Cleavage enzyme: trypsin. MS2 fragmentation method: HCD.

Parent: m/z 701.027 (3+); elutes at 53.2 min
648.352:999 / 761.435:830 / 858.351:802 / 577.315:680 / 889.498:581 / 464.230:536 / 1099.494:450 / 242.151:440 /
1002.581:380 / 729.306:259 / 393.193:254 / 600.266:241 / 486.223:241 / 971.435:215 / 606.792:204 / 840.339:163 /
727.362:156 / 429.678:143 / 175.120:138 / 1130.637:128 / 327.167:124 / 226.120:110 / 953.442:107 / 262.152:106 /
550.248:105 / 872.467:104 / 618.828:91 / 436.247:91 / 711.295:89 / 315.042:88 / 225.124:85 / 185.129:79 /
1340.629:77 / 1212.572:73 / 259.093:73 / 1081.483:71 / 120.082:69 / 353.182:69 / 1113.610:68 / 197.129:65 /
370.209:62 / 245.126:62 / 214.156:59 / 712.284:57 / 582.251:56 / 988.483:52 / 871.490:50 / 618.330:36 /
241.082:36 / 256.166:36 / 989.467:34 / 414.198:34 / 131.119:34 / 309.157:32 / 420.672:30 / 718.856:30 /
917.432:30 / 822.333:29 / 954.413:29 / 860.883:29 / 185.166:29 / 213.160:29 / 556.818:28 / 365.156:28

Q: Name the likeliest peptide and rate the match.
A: PQTSGEEELQLQLALAMSR
Estimated confidence: 99%
Close rivals: nothing close

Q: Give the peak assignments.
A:
y1: 175.120
internal LA: 185.129
internal LQ-28: 214.156
b2: 226.120
internal EE-18: 241.082
internal LQ: 242.151
y2-17: 245.126
internal ALA: 256.166
internal EE: 259.093
y2: 262.152
b3-18: 309.157
b3: 327.167
internal QLQ: 370.209
y3: 393.193
b4: 414.198
y8-18(2+): 436.247
y4: 464.230
y10-18(2+): 556.818
y5: 577.315
b6-18: 582.251
b6: 600.266
y6: 648.352
b7-18: 711.295
b7-17: 712.284
b7: 729.306
y7: 761.435
b8-18: 840.339
b8: 858.351
y8-18: 871.490
y8-17: 872.467
y8: 889.498
b9-17: 954.413
b9: 971.435
y9: 1002.581
b10-18: 1081.483
b10: 1099.494
y10-17: 1113.610
y10: 1130.637
b11: 1212.572
b12: 1340.629

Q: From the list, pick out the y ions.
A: y1, y2, y3, y4, y5, y6, y7, y8, y9 and y10.

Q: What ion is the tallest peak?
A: The m/z 648.352 peak is y6, meaning the last 6 residues (ALAMSR), charge 1+.

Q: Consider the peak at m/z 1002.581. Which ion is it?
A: That peak, m/z 1002.581, is y9: the last 9 residues (LQLALAMSR), charge 1+.